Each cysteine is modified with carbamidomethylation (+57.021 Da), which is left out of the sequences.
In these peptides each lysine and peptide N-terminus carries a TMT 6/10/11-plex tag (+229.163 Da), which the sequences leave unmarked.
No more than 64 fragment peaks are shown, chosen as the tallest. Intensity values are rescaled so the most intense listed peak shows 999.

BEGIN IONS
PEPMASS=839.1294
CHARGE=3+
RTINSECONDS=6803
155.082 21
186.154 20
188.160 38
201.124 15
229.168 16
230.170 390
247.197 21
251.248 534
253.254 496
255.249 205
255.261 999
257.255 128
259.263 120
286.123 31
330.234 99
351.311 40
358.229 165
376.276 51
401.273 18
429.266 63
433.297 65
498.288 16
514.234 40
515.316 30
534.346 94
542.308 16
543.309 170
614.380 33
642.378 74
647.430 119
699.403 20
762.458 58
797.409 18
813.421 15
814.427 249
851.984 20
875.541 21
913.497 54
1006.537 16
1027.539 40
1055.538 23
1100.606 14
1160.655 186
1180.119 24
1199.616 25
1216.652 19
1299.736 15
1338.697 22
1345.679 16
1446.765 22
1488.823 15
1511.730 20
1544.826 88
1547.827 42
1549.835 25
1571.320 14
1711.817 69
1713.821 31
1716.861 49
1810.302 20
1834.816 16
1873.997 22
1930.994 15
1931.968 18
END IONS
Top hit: QANVGDVNTARPGMLDLTGK - high
PTMs: only the fixed ones | Formula: C101[13C]8H185N29[15N]2O34S | Monoisotopic mass: 2514.3630 Da | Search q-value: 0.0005
Peak assignments: 230.170 (tag ion) | 814.427 (b6) | 1160.655 (y9) | 543.309 (b3) | 358.229 (b1) | 647.430 (y4) | 330.234 (a1) | 534.346 (y3) | 642.378 (b4) | 433.297 (y2) | 429.266 (b2) | 762.458 (y5) | 913.497 (b7) | 376.276 (y1) | 1027.539 (b8) | 514.234 (internal-PGMLD) | 614.380 (a4) | 286.123 (internal-PGM) | 515.316 (a3) | 1199.616 (b10) | 1873.997 (y16) | 1338.697 (b11-NH3) | 875.541 (y6) | 699.403 (b5) | 401.273 (a2) | 1299.736 (y10-NH3)

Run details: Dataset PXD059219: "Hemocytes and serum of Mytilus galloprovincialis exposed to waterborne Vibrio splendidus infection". The specimen is from Mytilus galloprovincialis. Recorded for this sample: run type: fraction series; material: hemocytes; tmt mix: 5 control and 5 Vibrio splendidus infected pools; fraction: high pH fraction 6. The protease here was trypsin. Spectra were acquired on LTQ Orbitrap Elite.